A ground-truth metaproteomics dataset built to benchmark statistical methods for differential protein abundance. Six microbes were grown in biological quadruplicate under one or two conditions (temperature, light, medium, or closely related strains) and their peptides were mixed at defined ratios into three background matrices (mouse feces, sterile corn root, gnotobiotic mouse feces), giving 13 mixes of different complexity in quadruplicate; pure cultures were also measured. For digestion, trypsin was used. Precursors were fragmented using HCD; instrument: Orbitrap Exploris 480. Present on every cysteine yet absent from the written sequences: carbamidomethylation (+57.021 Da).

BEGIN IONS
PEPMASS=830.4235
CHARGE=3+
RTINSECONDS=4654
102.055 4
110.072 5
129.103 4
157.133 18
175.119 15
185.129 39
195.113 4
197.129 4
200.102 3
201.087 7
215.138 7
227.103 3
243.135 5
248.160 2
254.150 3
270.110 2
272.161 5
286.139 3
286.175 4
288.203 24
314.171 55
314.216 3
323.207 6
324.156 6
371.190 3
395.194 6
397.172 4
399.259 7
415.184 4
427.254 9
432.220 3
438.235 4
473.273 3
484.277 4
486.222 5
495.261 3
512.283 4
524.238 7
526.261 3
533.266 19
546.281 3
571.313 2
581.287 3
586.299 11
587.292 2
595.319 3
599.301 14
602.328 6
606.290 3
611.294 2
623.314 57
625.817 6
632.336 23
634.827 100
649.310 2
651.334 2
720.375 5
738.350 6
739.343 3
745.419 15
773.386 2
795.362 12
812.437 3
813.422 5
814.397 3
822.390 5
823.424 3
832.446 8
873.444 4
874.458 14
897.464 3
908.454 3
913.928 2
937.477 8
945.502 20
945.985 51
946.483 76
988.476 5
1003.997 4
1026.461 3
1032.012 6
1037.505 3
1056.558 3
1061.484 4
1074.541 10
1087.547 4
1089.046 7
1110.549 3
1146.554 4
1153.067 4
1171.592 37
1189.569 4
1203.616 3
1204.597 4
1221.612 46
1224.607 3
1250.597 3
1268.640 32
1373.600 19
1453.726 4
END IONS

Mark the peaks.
{"immonium E": 102.055, "a2+": 157.133, "y1+": 175.119, "b2+": 185.129, "internal PP": 195.113, "internal AE": 201.087, "internal EI-CO": 215.138, "internal PE": 227.103, "internal EI": 243.135, "internal GDP": 270.110, "internal IGD": 286.139, "a3+": 286.175, "b3+": 314.171, "internal PPK": 323.207, "internal PPE": 324.156, "internal AEIG": 371.190, "internal PPEA": 395.194, "a4+": 399.259, "internal EIGD": 415.184, "b4+": 427.254, "y3+": 432.220, "internal DPPK": 438.235, "b5+": 484.277, "internal PPEAE": 524.238, "internal PKDGQ": 526.261, "y4+": 533.266, "b6-H2O+": 581.287, "y10++": 586.299, "b6+": 599.301, "internal PPKDGQ": 623.314, "y11-H2O++": 625.817, "y5+": 632.336, "y11++": 634.827, "y6+": 745.419, "y7+": 874.458, "y17-NH3++": 937.477, "y8+": 945.502, "y17++": 945.985, "y17++ isotope": 946.483, "y19++": 1032.012, "y9+": 1074.541, "y21++": 1153.067, "y10+": 1171.592, "b12+": 1221.612, "y11+": 1268.640, "y13+": 1453.726}

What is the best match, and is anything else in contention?
LAEIGDPPKDGQPPEAEIVTQER
Confidence: confident, 99%

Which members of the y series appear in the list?
y1, y3, y4, y5, y6, y7, y8, y9, y10, y11, y13, y17, y19 and y21.

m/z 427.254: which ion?
The peak at m/z 427.254 is b4+: the first 4 residues (LAEI), charge 1+.